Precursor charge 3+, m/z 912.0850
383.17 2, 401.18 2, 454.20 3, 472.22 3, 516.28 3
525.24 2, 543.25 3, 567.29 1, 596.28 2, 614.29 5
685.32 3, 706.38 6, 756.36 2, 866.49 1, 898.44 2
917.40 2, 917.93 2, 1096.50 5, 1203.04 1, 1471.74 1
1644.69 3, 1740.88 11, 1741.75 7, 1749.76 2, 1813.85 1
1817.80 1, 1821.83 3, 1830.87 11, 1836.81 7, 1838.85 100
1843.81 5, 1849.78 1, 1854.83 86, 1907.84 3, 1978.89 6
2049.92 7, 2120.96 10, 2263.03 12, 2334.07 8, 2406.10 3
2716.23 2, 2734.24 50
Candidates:
- GGGSAAAAAAAAASGGAGSDNSVEHSDYRAK (confidence 90%)
Modifications: none; Intensity explained: 34%; Bonds covered: 8 of 30; Protein match: Pre-B-cell leukemia transcription factor 1 (Pbx1, P41778); Protein positions: 123-153; Residues whose order the peaks leave open: G1-A6, S14-K31
Ions assigned:
1836.81 → y18
1907.84 → y19
1978.89 → y20
2049.92 → y21
2120.96 → y22
1096.50 → y23++
2263.03 → y24
2334.07 → y25
401.18 → b6
472.22 → b7
543.25 → b8
614.29 → b9
685.32 → b10
756.36 → b11
898.44 → b13
383.17 → b6-H2O
454.20 → b7-H2O
525.24 → b8-H2O
2734.24 → precursor

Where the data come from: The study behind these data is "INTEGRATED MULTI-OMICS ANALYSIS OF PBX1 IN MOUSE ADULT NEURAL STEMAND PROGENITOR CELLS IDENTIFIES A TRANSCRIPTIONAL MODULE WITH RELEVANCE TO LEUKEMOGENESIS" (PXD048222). Sample origin: Mus musculus. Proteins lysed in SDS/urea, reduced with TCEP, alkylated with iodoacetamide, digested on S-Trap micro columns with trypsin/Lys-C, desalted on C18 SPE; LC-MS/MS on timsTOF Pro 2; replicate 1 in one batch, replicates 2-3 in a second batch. The peptides result from digestion with trypsin. MS used: timsTOF Pro 2. Multiply charged fragments may be listed at their singly charged m/z, since the data were charge-deconvoluted.